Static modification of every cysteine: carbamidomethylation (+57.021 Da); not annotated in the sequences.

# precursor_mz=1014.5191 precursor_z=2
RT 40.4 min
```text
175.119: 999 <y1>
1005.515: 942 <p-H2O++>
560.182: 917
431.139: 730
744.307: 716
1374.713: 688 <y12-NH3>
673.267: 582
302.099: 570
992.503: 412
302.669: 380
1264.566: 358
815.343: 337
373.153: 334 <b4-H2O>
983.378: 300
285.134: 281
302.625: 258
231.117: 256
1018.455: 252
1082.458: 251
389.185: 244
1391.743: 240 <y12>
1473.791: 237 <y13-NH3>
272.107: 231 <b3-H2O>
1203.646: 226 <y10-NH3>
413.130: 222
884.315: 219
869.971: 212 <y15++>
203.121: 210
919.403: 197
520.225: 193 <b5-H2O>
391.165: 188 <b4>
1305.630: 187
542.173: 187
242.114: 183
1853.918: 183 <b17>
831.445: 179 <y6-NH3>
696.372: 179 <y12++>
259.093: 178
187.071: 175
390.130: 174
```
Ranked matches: {"MSATFVGNSTAIQELFRR": 0.60}

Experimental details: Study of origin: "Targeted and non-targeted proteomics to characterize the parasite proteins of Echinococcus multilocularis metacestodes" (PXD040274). Source species: Echinococcus multilocularis. The sample: material: metacestode vesicle tissue; method: nanoLC C18, Q Exactive, data-dependent label-free. Cleavage enzyme: trypsin. MS2 fragmentation method: HCD.